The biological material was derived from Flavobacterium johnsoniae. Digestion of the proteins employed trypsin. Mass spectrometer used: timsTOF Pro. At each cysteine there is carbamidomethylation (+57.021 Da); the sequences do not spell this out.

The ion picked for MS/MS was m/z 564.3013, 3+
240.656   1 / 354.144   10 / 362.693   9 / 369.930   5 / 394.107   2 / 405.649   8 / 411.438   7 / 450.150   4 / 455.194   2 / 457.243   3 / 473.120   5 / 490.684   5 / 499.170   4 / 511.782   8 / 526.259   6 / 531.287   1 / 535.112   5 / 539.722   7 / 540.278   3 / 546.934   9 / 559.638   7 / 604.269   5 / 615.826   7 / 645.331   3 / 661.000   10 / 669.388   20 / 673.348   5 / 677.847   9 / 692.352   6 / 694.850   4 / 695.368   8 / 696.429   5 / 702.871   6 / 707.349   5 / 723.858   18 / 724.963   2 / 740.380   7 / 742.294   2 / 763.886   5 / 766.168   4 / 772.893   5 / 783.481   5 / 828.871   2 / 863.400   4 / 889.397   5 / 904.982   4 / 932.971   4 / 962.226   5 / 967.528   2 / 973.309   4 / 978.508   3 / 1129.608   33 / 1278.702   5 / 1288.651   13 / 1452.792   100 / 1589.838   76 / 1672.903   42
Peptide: THDTIRPLSFYGGVK (confidence 99%)
Monoisotopic mass: 1689.8839 Da
Share of listed intensity explained: 43%
Bonds covered: 7 of 14
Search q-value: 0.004
Order taken from the database: I5-R6, P7-G12, G13-V14
What each peak is: 1452.79 (y13), 1589.84 (y14), 669.39 (y12++), 354.14 (b3), 362.69 (b6++), 763.89 (b14-H2O++), 707.35 (b6-NH3), 772.89 (b14++), 694.85 (b12++), 967.53 (y9), 455.19 (b4)